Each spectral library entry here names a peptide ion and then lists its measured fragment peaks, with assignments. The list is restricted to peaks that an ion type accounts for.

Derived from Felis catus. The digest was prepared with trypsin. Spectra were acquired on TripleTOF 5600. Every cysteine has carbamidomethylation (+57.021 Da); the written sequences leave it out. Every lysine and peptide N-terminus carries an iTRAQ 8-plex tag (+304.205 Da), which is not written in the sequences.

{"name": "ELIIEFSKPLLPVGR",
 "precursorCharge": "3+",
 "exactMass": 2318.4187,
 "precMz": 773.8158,
 "masses": [175.119, 411.236, 428.260, 434.259, 541.351, 547.344, 632.433, 660.420, 751.497, 902.545],
 "heights": [58, 23, 91, 100, 23, 78, 23, 77, 82, 23],
 "annotation": ["y1", "y4-NH3", "y4", "b1", "y5", "b2", "a3", "b3", "y7", "b5"]}
Posterior probability: 0.99

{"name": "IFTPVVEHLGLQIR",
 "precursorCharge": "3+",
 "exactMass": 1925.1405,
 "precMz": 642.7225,
 "masses": [110.069, 158.092, 175.119, 251.149, 412.253, 418.292, 565.362, 586.361, 648.403, 666.417, 699.449, 862.551, 965.563, 1064.628],
 "heights": [88, 21, 42, 19, 18, 100, 42, 29, 50, 40, 54, 22, 29, 20],
 "annotation": ["immonium H", "y1-NH3", "y1", "internal HL", "internal LGLQ", "b1", "b2", "y5", "b3-H2O", "b3", "y6", "b5", "y8", "y9"]}
Posterior probability: 0.99

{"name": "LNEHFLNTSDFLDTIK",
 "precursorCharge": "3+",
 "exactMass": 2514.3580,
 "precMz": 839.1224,
 "masses": [110.072, 418.293, 451.317, 532.339, 564.398, 633.386, 661.383, 665.461, 729.375, 770.447, 780.484, 798.441, 893.552, 917.515, 945.506, 1058.586, 1172.625, 1475.754],
 "heights": [49, 39, 84, 34, 19, 20, 100, 18, 10, 26, 23, 74, 13, 16, 57, 13, 26, 33],
 "annotation": ["immonium H", "b1", "y1", "b2", "y2", "a3", "b3", "y3", "b10-H2O++", "a4", "y4", "b4", "y5", "a5", "b5", "b6", "b7", "b10"]}
Posterior probability: 0.99